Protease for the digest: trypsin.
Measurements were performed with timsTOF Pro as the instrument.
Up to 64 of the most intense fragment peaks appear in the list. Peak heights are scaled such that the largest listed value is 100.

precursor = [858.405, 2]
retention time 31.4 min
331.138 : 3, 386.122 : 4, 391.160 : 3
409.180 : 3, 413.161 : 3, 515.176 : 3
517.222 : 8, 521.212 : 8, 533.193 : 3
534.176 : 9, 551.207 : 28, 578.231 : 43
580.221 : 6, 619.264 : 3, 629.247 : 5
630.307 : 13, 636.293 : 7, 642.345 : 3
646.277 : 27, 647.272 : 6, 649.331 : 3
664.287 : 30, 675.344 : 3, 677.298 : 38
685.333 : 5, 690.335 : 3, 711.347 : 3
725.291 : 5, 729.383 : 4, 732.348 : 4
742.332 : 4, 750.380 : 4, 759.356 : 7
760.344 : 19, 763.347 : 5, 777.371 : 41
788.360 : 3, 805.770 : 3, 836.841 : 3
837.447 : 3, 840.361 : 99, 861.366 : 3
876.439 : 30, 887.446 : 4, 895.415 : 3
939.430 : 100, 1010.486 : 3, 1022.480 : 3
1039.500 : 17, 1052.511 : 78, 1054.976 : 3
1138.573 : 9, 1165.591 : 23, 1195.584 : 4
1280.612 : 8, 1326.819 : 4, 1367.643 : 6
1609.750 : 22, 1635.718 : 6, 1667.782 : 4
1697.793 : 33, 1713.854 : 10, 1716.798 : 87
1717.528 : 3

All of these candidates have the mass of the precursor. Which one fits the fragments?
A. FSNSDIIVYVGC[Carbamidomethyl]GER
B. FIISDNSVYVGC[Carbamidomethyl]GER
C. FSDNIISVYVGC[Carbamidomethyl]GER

A, sequence FSNSDIIVYVGC[Carbamidomethyl]GER.

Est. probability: 99%
Annotated peaks:
b3-18	331.138
y4	521.212
b5-18	533.193
b5-17	534.176
b5	551.207
y5	578.231
a6	636.293
b6-18	646.277
b6	664.287
y6	677.298
y13-18^2	732.348
b7-18	759.356
b7-17	760.344
b7	777.371
y7	840.361
b8	876.439
y8	939.430
b9-17	1022.480
b9	1039.500
y9	1052.511
b10	1138.573
y10	1165.591
b11	1195.584
y11	1280.612
y12	1367.643